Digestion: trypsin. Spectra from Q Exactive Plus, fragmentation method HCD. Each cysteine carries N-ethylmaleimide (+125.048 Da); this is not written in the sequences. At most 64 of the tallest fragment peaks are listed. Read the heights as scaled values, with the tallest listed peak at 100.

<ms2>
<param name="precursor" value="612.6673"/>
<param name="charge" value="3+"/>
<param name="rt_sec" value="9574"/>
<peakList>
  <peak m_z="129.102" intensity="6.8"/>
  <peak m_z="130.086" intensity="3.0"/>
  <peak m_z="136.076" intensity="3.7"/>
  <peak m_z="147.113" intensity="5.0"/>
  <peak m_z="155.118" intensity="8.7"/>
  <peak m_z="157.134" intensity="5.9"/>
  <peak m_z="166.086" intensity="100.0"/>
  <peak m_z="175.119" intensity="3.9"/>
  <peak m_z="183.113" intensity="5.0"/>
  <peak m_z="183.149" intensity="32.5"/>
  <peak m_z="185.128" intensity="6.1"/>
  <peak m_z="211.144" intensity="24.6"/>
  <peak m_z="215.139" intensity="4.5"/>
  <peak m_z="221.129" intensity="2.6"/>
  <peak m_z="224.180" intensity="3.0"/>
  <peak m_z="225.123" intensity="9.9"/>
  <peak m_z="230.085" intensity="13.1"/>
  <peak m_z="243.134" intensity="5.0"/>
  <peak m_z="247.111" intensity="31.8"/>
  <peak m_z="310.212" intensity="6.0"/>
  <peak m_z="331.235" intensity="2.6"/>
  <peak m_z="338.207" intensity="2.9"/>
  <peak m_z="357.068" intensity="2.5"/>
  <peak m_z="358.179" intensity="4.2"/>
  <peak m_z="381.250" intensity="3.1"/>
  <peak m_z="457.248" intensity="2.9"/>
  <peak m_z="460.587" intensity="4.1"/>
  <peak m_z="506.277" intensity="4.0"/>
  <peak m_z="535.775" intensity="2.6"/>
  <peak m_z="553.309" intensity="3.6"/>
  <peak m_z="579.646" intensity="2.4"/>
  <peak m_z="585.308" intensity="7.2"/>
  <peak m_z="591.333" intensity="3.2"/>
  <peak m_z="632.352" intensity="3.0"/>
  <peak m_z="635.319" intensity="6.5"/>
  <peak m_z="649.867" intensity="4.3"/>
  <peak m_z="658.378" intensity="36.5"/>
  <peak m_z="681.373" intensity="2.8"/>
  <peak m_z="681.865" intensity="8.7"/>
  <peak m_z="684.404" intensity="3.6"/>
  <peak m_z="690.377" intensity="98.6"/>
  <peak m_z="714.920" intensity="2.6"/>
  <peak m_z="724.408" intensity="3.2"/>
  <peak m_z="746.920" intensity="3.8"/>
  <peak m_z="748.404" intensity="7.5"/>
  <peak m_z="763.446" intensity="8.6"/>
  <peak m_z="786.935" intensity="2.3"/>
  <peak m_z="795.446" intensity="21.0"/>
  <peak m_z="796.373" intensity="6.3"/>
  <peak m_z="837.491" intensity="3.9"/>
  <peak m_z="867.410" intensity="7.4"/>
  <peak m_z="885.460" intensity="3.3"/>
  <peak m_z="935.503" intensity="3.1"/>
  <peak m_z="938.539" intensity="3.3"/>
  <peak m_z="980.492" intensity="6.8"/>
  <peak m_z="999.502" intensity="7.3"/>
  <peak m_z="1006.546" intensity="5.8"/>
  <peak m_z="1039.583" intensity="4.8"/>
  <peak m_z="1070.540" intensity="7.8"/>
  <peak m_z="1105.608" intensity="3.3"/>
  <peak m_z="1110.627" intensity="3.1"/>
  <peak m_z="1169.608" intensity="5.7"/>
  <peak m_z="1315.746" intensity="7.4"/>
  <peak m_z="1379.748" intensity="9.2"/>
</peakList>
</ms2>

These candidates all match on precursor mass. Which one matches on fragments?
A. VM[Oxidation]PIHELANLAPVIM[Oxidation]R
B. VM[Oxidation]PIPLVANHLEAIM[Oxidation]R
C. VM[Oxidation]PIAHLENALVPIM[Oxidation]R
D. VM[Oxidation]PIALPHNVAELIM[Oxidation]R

The peptide is VM[Oxidation]PIPLVANHLEAIM[Oxidation]R (B). b and y ions matched in the spectrum: 7 for A, 17 for B, 7 for C and 8 for D.

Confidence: almost certain
Peak identities:
y1 175.119
y4 506.277
y5 635.319
y6 748.404
y7 885.460
y8 999.502
y9 1070.540
y9(2+) 535.775
y10 1169.608
y10(2+) 585.308
y12 1379.748
y12(2+) 690.377
y13(2+) 746.920
y14(2+) 795.446
y15(3+) 579.646
b2 247.111
b4 457.248
b8 837.491
y6-64 684.404
y8-64 935.503
y9-64 1006.546
y10-64 1105.608
y10-64(2+) 553.309
y12-64 1315.746
y12-64(2+) 658.378
y12-18(2+) 681.373
y12-17(2+) 681.865
y13-64(2+) 714.920
y14-64(2+) 763.446
y14-17(2+) 786.935
b2-64 183.113
p-64(3+) 591.333
internal PLV 310.212
internal M[Oxidation]PI 358.179
internal PLVA 381.250
internal PLVANH 632.352